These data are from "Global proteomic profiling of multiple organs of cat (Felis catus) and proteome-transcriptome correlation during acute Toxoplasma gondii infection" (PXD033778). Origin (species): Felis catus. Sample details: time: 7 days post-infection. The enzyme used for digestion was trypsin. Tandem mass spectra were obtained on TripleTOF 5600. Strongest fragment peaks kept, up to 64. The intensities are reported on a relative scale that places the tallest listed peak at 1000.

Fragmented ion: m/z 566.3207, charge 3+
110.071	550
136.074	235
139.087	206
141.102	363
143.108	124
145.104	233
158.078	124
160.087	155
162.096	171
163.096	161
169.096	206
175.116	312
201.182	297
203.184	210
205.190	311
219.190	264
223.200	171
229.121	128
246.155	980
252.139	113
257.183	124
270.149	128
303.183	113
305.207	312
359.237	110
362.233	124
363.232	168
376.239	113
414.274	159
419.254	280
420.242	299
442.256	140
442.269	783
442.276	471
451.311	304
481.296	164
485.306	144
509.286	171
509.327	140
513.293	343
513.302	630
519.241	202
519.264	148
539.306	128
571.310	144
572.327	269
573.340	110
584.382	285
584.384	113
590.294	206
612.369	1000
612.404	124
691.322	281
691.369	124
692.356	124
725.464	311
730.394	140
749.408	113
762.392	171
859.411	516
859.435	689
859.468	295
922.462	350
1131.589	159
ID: (+304.21)-HAVLLPATASADAR
Match confidence: 99%
Lower-ranked matches: none
Mods: an iTRAQ 8-plex tag on the N-terminus; Molecular formula: C67[13C]7H125N22[15N]O22; Calculated mass: 1695.9575 Da; Error: -10.1 ppm; Matched intensity: 41%; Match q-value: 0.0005
Annotated peaks:
110.071	550 "imm H"
136.074	235 "none"
139.087	206 "none"
141.102	363 "none"
143.108	124 "none"
145.104	233 "none"
158.078	124 "none"
160.087	155 "none"
162.096	171 "none"
163.096	161 "none"
169.096	206 "none"
175.116	312 "y1"
201.182	297 "none"
203.184	210 "none"
205.190	311 "none"
219.190	264 "none"
223.200	171 "none"
229.121	128 "none"
246.155	980 "y2"
252.139	113 "none"
257.183	124 "none"
270.149	128 "none"
303.183	113 "none"
305.207	312 "none"
359.237	110 "none"
362.233	124 "none"
363.232	168 "b4^2+"
376.239	113 "none"
414.274	159 "a1"
419.254	280 "none"
420.242	299 "none"
442.256	140 "none"
442.269	783 "b1"
442.276	471 "none"
451.311	304 "none"
481.296	164 "none"
485.306	144 "a2"
509.286	171 "none"
509.327	140 "none"
513.293	343 "none"
513.302	630 "b2"
519.241	202 "y5"
519.264	148 "none"
539.306	128 "none"
571.310	144 "none"
572.327	269 "none"
573.340	110 "none"
584.382	285 "a3"
584.384	113 "none"
590.294	206 "y6"
612.369	1000 "b3"
612.404	124 "none"
691.322	281 "y7"
691.369	124 "none"
692.356	124 "none"
725.464	311 "b4"
730.394	140 "none"
749.408	113 "none"
762.392	171 "none"
859.411	516 "none"
859.435	689 "y9"
859.468	295 "none"
922.462	350 "none"
1131.589	159 "none"